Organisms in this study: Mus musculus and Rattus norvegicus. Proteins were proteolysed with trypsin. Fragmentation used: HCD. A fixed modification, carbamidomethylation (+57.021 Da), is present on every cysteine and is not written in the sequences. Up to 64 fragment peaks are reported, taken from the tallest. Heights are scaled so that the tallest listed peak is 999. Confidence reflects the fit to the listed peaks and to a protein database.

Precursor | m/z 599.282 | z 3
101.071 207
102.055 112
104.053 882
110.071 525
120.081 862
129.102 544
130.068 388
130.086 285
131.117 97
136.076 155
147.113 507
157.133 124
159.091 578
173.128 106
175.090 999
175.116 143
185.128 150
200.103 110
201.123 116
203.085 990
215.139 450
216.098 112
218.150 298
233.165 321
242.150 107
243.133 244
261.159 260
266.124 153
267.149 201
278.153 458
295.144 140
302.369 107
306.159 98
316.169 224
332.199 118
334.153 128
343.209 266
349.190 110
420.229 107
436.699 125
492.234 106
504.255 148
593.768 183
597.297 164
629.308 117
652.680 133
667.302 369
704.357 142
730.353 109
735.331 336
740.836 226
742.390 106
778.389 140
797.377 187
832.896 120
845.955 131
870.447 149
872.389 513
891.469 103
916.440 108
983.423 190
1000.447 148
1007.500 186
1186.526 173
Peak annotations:
147.11,y1 +K
218.15,y2 +A
349.19,y3 +M
420.23,y4 +A
735.33,y7 +GEE
872.39,y8 +H
436.70,y8++
1000.45,y9 +Q
1186.53,y10 +W
593.77,y10++
667.30,y11++ +F
740.84,y12++ +F
797.38,y13++ +L
832.90,y14++ +A
203.09,b2 +MA
316.17,b3 +L
129.10,y1-H2O
130.09,y1-NH3
201.12,y2-NH3
983.42,y9-NH3
175.09,a2
157.13,int. AL-CO
185.13,int. AL
233.17,int. LF-CO
261.16,int. LF
266.12,int. QH
267.15,int. FF-CO
295.14,int. FF
306.16,int. FW-CO
332.20,int. ALF
334.15,int. FW
101.07,immonium Q
102.06,immonium E
104.05,immonium M
110.07,immonium H
120.08,immonium F
159.09,immonium W
First choice: MALFFWQHGEEAMAK [almost certain]
Mods: none
Chemical formula: C83H118N20O21S2
Intensity explained: 72%
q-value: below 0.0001
Looks chimeric with: LEAQHQALVTLWHQLHVDMK (4+, m/z 600.07): b2 243.13, y2 278.15, y5 629.31, y6 742.39, b7 778.39, y7 870.45, b8 891.47, y8 1007.50